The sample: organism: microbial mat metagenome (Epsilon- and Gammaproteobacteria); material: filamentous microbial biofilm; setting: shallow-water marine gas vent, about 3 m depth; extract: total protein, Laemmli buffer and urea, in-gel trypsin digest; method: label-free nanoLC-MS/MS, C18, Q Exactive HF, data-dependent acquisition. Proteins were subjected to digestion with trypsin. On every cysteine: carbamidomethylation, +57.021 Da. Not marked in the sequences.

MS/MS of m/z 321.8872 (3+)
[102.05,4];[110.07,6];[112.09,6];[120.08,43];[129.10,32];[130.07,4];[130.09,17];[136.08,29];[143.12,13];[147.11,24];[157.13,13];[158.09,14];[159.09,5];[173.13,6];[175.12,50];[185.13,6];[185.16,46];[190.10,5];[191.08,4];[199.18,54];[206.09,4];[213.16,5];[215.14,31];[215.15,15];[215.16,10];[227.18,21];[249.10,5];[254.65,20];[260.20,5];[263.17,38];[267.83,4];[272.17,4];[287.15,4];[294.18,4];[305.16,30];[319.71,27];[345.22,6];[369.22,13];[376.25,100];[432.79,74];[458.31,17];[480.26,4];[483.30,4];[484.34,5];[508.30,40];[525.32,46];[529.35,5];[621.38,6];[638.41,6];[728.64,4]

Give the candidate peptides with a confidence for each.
{"VILLPRPR": "near certain, 98%"}

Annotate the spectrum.
y1 +R (175.12), y2 +P (272.17), y4 +PR (525.32), y4 2+ (263.17), y5 +L (638.41), y5 2+ (319.71), y6 2+ +L (376.25), y7 2+ +I (432.79), b2 +VI (213.16), y1-NH3 (158.09), y4-NH3 (508.30), y4-NH3 2+ (254.65), y5-NH3 (621.38), a2 (185.16), int IL-CO (199.18), int IL (227.18), imm R-NH3 (112.09)

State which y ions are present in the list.
y1, y2, y4, y5, y6 and y7.

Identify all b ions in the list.
b2.